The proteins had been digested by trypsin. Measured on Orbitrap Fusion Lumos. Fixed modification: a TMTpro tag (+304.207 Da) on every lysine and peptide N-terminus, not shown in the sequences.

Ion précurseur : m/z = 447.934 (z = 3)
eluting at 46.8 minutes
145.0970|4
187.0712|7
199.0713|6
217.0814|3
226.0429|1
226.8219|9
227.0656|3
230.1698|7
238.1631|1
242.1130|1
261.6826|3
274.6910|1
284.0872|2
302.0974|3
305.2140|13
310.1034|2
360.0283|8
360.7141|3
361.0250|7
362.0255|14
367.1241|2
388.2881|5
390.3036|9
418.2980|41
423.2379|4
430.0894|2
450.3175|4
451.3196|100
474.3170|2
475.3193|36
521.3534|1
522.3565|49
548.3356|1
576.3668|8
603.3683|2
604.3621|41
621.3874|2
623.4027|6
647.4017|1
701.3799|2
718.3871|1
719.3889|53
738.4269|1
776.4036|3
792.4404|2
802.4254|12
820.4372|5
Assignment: LGEDTAK
Conf.: firm, 99%
Alternative assignments: none
PTMs: only the fixed ones; Elemental formula: C46[13C]14H102N10[15N]4O19; Calculated monoisotopic mass: 1340.7797 Da; Backbone bonds with an ion: 6 of 6; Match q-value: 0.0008; Precursor neutral mass: 1340.780 Da; Residues whose order the peaks leave open: none
Fragment annotation: internal GE (187.07) | internal DT-H2O (199.07) | internal DT (217.08) | y2++ (261.68) | internal GED-H2O (284.09) | internal GED (302.10) | tag ion (305.21) | y4-H2O++ (360.71) | a1 (390.30) | b1 (418.30) | y1 (451.32) | b2 (475.32) | y2 (522.36) | a3 (576.37) | b3 (604.36) | y3 (623.40) | b4-H2O (701.38) | b4 (719.39) | y4 (738.43) | a5 (792.44) | b5-H2O (802.43) | b5 (820.44)